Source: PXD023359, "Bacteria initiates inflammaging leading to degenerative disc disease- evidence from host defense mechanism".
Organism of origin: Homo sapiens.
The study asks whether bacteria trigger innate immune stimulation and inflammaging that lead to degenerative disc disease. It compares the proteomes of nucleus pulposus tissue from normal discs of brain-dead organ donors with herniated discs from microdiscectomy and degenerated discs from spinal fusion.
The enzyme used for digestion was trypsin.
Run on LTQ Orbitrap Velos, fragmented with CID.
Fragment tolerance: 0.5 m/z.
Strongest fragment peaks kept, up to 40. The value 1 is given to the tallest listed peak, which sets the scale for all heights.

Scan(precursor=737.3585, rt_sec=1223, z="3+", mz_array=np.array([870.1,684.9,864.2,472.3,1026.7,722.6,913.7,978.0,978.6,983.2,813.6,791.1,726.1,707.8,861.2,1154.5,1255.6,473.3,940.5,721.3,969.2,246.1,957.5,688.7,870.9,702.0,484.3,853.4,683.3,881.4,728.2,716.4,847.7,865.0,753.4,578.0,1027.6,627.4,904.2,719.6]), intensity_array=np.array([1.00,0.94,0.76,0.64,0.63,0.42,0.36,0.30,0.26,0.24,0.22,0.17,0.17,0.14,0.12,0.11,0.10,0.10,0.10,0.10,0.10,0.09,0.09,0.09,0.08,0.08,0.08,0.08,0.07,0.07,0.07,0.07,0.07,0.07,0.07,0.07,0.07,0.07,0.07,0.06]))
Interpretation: (cam)-TPEVTC(pam)VVVDVSHEDPEVK
How sure: 80%
Ion assignments: 246.1 is y2+ | 472.3 is y4+ | 473.3 is y4+ isotope | 484.3 is b4+ | 684.9 is y18+++ | 716.4 is y6+ | 813.6 is y14++ | 853.4 is y7+ | 861.2 is b15-H2O++ | 864.2 is y15++ | 870.1 is b15++ | 913.7 is y16++ | 940.5 is y8+ | 957.5 is b8+ | 969.2 is y17-H2O++ | 978.0 is y17++ | 983.2 is b17++ | 1026.7 is y18++ | 1154.5 is y10+